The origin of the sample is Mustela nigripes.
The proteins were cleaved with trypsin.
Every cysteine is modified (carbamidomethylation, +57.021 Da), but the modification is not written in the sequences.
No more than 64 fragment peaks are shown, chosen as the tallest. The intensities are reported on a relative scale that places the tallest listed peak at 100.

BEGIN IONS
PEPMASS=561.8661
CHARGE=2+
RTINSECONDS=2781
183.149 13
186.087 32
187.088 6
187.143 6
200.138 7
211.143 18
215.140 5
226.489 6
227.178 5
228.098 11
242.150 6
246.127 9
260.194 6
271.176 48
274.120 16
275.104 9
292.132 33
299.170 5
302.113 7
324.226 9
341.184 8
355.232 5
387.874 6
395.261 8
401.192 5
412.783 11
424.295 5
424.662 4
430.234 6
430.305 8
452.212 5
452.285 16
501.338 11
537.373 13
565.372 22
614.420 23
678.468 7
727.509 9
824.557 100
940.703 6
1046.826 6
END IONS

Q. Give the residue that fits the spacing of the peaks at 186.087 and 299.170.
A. Between the peaks lies a gap of 113.083, matching leucine or isoleucine (L/I), for which the residue mass is 113.084.

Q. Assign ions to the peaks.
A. 186.087 b3; 242.150 int. LAG; 260.194 y2; 271.176 a4; 299.170 b4; 324.226 int. IPL; 355.232 int. LLAG; 395.261 int. PLLA; 412.783 y8++; 430.305 y4; 452.285 int. PLLAG; 501.338 y5; 565.372 int. PLLAGL; 614.420 y6; 727.509 y7; 824.557 y8

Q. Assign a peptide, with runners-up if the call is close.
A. AGGIPLLAGLLK (99%)

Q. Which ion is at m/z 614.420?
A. Ion y6 is the peak at m/z 614.420: the last 6 residues (LAGLLK), charge 1+.

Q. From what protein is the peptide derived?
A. Outer dynein arm-docking complex subunit 2 (ODAD2, A0A8U0SID8, Mustela putorius), residues 631 to 642; it is shared, with other genes numbering 1.

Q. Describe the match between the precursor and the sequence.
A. m/z calculated: 561.8659. Resulting error: +0.4 ppm.